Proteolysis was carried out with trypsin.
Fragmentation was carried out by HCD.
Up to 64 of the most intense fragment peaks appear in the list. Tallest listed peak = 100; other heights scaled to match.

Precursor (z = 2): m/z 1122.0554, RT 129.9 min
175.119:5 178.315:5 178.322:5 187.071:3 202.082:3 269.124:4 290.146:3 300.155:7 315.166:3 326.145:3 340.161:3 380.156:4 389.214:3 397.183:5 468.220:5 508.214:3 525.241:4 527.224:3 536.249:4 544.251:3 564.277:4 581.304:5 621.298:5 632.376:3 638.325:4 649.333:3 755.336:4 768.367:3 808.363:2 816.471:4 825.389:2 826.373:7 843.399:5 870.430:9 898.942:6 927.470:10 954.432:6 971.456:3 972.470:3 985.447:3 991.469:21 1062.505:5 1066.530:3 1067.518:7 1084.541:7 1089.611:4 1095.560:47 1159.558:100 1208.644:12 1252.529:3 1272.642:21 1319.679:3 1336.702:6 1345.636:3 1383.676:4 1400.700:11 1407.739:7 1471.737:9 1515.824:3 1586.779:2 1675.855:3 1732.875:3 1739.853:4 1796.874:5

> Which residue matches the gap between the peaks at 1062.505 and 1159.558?
The observed gap, 97.053, agrees with the residue mass of proline (P), 97.053.

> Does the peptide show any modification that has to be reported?
Yes, list oxidation on M18.

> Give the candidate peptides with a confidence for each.
1. GELFGPGNAQLPAPNMLM[+15.9949]VDR 99%

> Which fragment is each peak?
175.119 [y1] | 187.071 [b2] | 269.124 [internal-PGN] | 290.146 [y2] | 300.155 [b3] | 326.145 [internal-GPGN] | 340.161 [internal-PGNA] | 389.214 [y3] | 468.220 [internal-PGNAQ] | 536.249 [y4] | 581.304 [internal-PGNAQL] | 649.333 [y5] | 755.336 [b8-NH3] | 825.389 [b9-H2O] | 826.373 [b9-NH3] | 843.399 [b9] | 870.430 [y16++] | 898.942 [y17++] | 927.470 [y8-CH4SO] | 954.432 [b10-NH3] | 971.456 [b10] | 972.470 [y18++] | 991.469 [y8] | 1062.505 [y9] | 1066.530 [b11-H2O] | 1067.518 [b11-NH3] | 1084.541 [b11] | 1095.560 [y10-CH4SO] | 1159.558 [y10] | 1208.644 [y11-CH4SO] | 1272.642 [y11] | 1336.702 [y12-CH4SO] | 1383.676 [y12-NH3] | 1400.700 [y12] | 1407.739 [y13-CH4SO] | 1471.737 [y13] | 1675.855 [y16-CH4SO] | 1732.875 [y17-CH4SO] | 1739.853 [y16] | 1796.874 [y17]

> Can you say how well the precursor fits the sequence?
Referenced to the computed m/z of 1122.0510, the error is +3.9 ppm.

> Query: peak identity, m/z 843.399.
m/z 843.399 is assigned as b9, that is, the first 9 residues (GELFGPGNA), charge 1+.

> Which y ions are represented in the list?
y1, y2, y3, y4, y5, y8, y9, y10, y11, y12, y13, y16, y17 and y18.

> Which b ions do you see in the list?
b2, b3, b9, b10 and b11.